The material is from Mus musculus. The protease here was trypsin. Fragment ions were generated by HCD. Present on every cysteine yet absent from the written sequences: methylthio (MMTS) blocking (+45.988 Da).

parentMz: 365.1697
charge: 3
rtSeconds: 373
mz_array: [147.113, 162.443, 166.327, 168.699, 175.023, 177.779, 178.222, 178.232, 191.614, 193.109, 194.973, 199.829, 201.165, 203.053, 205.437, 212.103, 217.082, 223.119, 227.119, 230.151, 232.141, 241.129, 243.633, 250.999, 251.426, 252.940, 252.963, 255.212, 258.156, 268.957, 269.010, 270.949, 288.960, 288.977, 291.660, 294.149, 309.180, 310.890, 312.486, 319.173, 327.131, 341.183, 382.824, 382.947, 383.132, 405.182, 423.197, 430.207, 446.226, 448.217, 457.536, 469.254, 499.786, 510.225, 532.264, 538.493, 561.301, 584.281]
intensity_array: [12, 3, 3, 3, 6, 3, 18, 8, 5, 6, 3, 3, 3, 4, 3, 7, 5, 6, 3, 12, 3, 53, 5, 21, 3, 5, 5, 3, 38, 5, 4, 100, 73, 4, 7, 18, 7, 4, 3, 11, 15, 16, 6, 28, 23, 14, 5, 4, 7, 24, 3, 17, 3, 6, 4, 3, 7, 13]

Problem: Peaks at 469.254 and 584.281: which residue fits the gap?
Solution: The gap comes to 115.027. The residue that fits is aspartate (D), residue mass 115.027.

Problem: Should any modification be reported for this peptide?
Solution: Yes, specifically oxidation on M8.

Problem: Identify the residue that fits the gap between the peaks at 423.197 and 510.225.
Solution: The gap comes to 87.028. The residue that fits is serine (S), residue mass 87.032.

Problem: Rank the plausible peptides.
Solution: TRPNDSEM[Oxidation]K [firm, 99%]

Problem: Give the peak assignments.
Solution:
mz,ion
147.113,y1
294.149,y2
423.197,y3
510.225,y4
258.156,b2
469.254,b4
584.281,b5
230.151,y2-CH4SO
405.182,y3-H2O
446.226,y4-CH4SO
241.129,b2-NH3
327.131,int. PND

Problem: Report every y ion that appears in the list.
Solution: y1, y2, y3 and y4.

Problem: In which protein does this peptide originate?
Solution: Myb-binding protein 1A (Mybbp1a, Q7TPV4), residues 61 to 69.